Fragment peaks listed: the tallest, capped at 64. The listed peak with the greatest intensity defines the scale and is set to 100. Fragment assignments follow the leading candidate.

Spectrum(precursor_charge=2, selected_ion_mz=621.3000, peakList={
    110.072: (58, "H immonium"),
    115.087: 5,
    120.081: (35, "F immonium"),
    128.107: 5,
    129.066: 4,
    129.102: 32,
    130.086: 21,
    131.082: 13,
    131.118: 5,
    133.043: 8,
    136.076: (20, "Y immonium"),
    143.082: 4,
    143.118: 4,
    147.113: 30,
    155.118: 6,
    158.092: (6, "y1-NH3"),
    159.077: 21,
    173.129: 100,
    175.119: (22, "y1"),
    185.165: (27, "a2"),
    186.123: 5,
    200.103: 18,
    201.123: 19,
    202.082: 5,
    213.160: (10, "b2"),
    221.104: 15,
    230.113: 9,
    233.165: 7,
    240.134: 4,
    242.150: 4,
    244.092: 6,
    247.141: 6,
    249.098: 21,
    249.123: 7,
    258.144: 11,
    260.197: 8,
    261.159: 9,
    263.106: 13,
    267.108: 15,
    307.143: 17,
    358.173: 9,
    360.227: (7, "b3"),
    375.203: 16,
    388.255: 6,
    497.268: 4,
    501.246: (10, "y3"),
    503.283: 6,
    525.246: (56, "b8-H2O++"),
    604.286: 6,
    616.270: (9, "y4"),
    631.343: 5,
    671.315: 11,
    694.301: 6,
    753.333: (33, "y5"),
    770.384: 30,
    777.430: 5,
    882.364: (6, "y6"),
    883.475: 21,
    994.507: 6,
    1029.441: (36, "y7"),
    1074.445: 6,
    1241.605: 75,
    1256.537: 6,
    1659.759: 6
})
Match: LVFEHDYYR - 0.99
Modifications: none | Molecular formula: C59H80N14O16 | Calculated monoisotopic mass: 1240.5877 Da | Precursor mass error: -1.8 ppm | Share of listed intensity explained: 33% | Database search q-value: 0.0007 | From protein: receptor protein-tyrosine kinase (LOC118273351, A0A9R0DUX0) | Location: 1089-1097 | Residues whose order the peaks leave open: L1-V2

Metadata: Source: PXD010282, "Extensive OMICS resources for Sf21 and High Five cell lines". The study's record names Spodoptera frugiperda and Trichoplusia ni. The sample: strain: Sf21; material: cells; extract: tryptic peptides, high pH reversed-phase prefractionated; method: MaxQuant Andromeda peak list, HCD FTMS. Protease used: trypsin. Charge deconvolution was applied to those fragments whose charge was readable.